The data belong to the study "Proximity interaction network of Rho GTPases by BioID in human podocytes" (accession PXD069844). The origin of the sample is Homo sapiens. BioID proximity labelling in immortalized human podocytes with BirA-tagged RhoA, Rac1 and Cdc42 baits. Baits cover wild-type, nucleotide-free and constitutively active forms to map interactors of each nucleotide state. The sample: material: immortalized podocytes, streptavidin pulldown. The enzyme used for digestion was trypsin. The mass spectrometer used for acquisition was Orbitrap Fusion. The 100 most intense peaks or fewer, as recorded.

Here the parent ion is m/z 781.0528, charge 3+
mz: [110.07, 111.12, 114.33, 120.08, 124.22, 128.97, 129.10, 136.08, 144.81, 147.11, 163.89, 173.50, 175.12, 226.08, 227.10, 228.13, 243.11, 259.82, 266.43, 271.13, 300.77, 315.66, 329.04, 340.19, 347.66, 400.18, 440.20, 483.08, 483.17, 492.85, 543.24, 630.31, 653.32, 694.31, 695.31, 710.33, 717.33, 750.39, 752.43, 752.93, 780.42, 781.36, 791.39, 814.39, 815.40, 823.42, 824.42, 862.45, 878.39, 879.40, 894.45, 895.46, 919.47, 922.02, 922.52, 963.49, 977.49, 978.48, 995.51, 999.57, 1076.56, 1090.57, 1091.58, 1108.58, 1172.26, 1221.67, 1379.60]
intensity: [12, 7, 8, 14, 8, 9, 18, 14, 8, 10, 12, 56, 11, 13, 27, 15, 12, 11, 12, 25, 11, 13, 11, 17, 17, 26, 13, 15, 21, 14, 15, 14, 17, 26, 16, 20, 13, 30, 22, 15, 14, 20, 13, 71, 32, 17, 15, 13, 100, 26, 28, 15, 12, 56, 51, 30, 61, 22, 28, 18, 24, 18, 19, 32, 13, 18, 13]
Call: [Gln->pyro-Glu]-QGAIYHGLATLLNQPSPM[Oxidation]M[Oxidation]QR
Certainty: very high, 99%
Other contenders: none close
Molecular formula: C101H161N29O31S2 | Calculated mass: 2340.1355 Da | Error: +0.5 ppm | Share of listed intensity explained: 43% | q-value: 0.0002 | Order not shown by the fragments: Q1-H6, N13-Q14, P15-S16, P17-Q20
Fragment assignments: y1 175.12; y5 694.31; y5²⁺ 347.66; y7 878.39; b6 653.32; b7 710.33; b8 823.42; b9 894.45; b10 995.51; b11 1108.58; b12 1221.67; y5-CH4SO 630.31; y5-CH4SO²⁺ 315.66; y7-CH4SO 814.39; b10-H2O 977.49; b10-NH3 978.48; b11-H2O 1090.57; imm(H) 110.07; imm(Y) 136.08; y5 iso1 695.31; b8 iso1 824.42; y7 iso1 879.40; b11-H2O iso1 1091.58